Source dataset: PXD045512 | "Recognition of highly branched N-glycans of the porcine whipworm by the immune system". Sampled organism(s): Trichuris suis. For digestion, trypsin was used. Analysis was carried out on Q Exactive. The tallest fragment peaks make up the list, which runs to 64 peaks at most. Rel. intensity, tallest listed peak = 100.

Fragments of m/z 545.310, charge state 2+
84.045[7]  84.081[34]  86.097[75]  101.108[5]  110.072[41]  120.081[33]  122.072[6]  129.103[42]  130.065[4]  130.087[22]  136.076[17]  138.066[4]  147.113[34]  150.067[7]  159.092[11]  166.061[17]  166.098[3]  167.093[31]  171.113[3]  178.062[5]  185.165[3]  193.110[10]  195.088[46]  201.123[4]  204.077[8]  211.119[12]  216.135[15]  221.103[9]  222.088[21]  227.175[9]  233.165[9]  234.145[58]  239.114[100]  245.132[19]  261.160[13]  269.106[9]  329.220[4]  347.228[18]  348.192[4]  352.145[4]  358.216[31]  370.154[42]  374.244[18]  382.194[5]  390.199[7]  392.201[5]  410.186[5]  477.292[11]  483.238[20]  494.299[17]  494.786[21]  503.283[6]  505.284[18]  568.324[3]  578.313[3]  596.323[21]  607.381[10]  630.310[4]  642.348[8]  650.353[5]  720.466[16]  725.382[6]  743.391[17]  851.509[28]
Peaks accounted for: {"y1": 147.113, "y2": 234.145, "y3": 347.228, "y4": 494.299, "y5": 607.381, "y6": 720.466, "y7": 851.509, "y8++": 494.786, "b2": 239.114, "b3": 370.154, "b4": 483.238, "b5": 596.323, "b6": 743.391, "y1-H2O": 129.103, "y1-NH3": 130.087, "y2-H2O": 216.135, "y3-H2O": 329.220, "b2-H2O": 221.103, "b3-H2O": 352.145, "b5-H2O": 578.313, "b6-H2O": 725.382, "a2": 211.119, "a5": 568.324, "int IS": 201.123, "int LL": 227.175, "int LF-CO": 233.165, "int ML": 245.132, "int LF": 261.160, "int HM": 269.106, "int FIS": 348.192, "int MLL": 358.216, "int LLF": 374.244, "int HML": 382.194, "int MLLF": 505.284, "immonium K-NH3": 84.081, "immonium L/I": 86.097, "immonium K": 101.108, "immonium H": 110.072, "immonium F": 120.081}
Putative peptide: THMLLFISK
Probability: 0.99
Mods: none | Calculated monoisotopic mass: 1088.6052 Da | Bonds covered: 8 of 8 | From protein: Protein disulfide-isomerase (M513_06612, A0A085N2H7) | Protein positions: 251-259 | Order taken from the database: none